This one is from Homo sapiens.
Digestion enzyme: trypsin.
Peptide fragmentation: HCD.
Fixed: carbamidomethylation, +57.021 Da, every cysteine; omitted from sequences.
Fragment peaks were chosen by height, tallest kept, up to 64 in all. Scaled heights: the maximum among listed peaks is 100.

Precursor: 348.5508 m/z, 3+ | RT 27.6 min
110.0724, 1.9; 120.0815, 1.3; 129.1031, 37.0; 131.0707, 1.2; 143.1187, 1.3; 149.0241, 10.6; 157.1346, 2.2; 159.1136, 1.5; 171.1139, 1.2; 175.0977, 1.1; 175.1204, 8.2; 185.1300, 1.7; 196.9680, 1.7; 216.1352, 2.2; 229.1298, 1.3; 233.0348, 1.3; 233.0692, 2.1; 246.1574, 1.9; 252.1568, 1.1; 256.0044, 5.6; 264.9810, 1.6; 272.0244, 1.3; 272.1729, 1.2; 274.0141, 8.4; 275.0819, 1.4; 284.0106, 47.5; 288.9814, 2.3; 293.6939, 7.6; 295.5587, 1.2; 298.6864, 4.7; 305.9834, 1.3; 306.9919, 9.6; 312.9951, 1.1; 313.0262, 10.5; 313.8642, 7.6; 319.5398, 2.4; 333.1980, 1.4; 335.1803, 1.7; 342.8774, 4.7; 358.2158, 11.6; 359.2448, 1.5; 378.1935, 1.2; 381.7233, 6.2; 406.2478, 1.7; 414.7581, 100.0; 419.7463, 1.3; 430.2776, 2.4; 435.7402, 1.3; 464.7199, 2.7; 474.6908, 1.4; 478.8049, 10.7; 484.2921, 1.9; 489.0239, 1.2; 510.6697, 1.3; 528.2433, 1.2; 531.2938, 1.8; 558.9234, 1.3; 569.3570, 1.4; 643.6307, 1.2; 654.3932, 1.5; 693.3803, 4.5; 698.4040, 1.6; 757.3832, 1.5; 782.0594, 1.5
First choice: SKLERAIAR
Probability correct: 99%
Formula: C44H82N16O13 | Monoisotopic mass: 1042.6247 Da | Precursor mass error: +5.6 ppm | Explained intensity: 44% | Organism: Homo sapiens | Order not shown by the fragments: none
Ions assigned: internal AI-CO at 157.1346, y1 at 175.1204, internal AI at 185.1300, b2 at 216.1352, y2-NH3 at 229.1298, y2 at 246.1574, y5 2+ at 293.6939, y8 3+ at 319.5398, precursor-NH3 3+ at 342.8774, y6 2+ at 358.2158, y3 at 359.2448, y7-NH3 2+ at 406.2478, y7 2+ at 414.7581, y4 at 430.2776, y8 2+ at 478.8049, y5-NH3 at 569.3570, y6-NH3 at 698.4040